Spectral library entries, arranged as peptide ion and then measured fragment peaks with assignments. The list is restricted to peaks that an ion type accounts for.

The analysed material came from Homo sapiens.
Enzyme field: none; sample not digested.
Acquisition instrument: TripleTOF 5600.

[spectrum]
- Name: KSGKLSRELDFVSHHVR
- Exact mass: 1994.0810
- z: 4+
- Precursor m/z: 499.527
#ProductMz | abundance | assignment
411.2490 | 0.29 | y3
548.3250 | 0.06 | y4
549.3100 | 0.10 | b10-NH3^2+
617.3250 | 0.09 | y5-H2O
631.3470 | 0.06 | b11^2+
635.3400 | 0.31 | y5
734.4030 | 0.14 | y6
881.4780 | 0.06 | y7
996.5120 | 0.05 | y8
998.0580 | 1.00 | p^2+
1114.6310 | 0.07 | b10
1261.7080 | 0.08 | b11
1429.7710 | 0.13 | b13-H2O
1594.8459 | 0.13 | y13
1595.8250 | 0.05 | y13 13C
1867.0040 | 0.35 | y16
Match confidence: almost certain

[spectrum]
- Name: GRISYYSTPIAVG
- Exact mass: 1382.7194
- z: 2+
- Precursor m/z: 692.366
#ProductMz | abundance | assignment
136.0750 | 0.29 | imm(Y)
175.1080 | 0.22 | y2
214.1330 | 0.23 | b2
282.1830 | 0.24 | internal PIA
513.2510 | 0.19 | b9^2+
577.3030 | 0.20 | b5
740.3740 | 0.22 | b6
809.3900 | 0.32 | b7-H2O
827.4310 | 0.21 | b7
900.4590 | 0.78 | a8
910.4410 | 0.69 | b8-H2O
928.4430 | 0.67 | b8
997.5170 | 0.20 | a9
1025.4890 | 0.22 | b9
1110.6000 | 0.35 | a10
1138.6000 | 0.71 | b10
1181.6400 | 0.58 | a11
1191.6410 | 0.25 | b11-H2O
1209.6340 | 1.00 | b11
Match confidence: almost certain

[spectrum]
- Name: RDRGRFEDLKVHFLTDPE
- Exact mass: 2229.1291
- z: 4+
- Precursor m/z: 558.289
#ProductMz | abundance | assignment
110.0730 | 0.17 | imm(H)
120.0820 | 0.12 | imm(F)
148.0600 | 0.04 | y1
213.0870 | 0.03 | internal DP
227.1030 | 0.14 | y2-H2O
233.1640 | 0.04 | internal FL-CO
237.1340 | 0.04 | internal VH
245.1130 | 0.74 | y2
257.1390 | 0.05 | internal HF-CO
261.1560 | 0.02 | internal FL
272.1350 | 0.10 | b2
285.1320 | 0.05 | internal HF
360.1370 | 0.03 | y3
468.2400 | 0.02 | b4-NH3
477.2320 | 0.02 | internal FLTD
662.6850 | 0.05 | b16^3+
899.4650 | 0.02 | b7-H2O
900.4440 | 0.02 | b7-NH3
917.4690 | 0.04 | b7
1014.4710 | 0.12 | b8-H2O
1015.4920 | 0.06 | b8-NH3
1032.5010 | 0.11 | b8
1256.6460 | 0.04 | b10-NH3
1354.7510 | 0.04 | b11-H2O
1491.8060 | 0.03 | b12-H2O
1509.7900 | 0.09 | b12
1656.8879 | 0.08 | b13
1751.9410 | 0.03 | b14-H2O
1769.9611 | 0.10 | b14
1852.9750 | 0.08 | b15-H2O
1871.0050 | 0.10 | b15
1967.9980 | 0.50 | b16-H2O
1986.0410 | 1.00 | b16
2083.0801 | 0.06 | b17
2230.1279 | 0.55 | p
Match confidence: almost certain

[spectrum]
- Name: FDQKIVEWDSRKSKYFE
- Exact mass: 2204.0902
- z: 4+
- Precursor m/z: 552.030
#ProductMz | abundance | assignment
120.0820 | 1.00 | imm(F)
136.0760 | 0.07 | imm(Y)
148.0610 | 0.05 | y1
159.0930 | 0.09 | imm(W)
235.1090 | 0.15 | a2
244.0930 | 0.10 | internal DQ
263.1030 | 0.17 | b2
283.1430 | 0.12 | internal YF-CO
295.1290 | 0.20 | y2
311.1390 | 0.05 | internal YF
391.1620 | 0.08 | b3
479.2590 | 0.19 | y7^2+
485.2750 | 0.09 | internal DQKI
519.2510 | 0.08 | b4
604.3440 | 0.07 | a5
614.3340 | 0.06 | b5-H2O
632.3390 | 0.19 | b5
703.4170 | 0.08 | a6
731.4110 | 0.08 | b6
787.3670 | 0.06 | y12^2+
843.9350 | 0.05 | y13^2+
860.4580 | 0.05 | b7
1044.5551 | 0.07 | y8
1159.5510 | 0.14 | y9
1327.6500 | 0.10 | y10-H2O
1345.6630 | 0.28 | y10
1456.6600 | 0.13 | y11-H2O
1474.6920 | 0.45 | y11
1573.7570 | 0.32 | y12
1686.8420 | 0.11 | y13
1814.9480 | 0.12 | y14
1924.9919 | 0.26 | y15-H2O
Match confidence: almost certain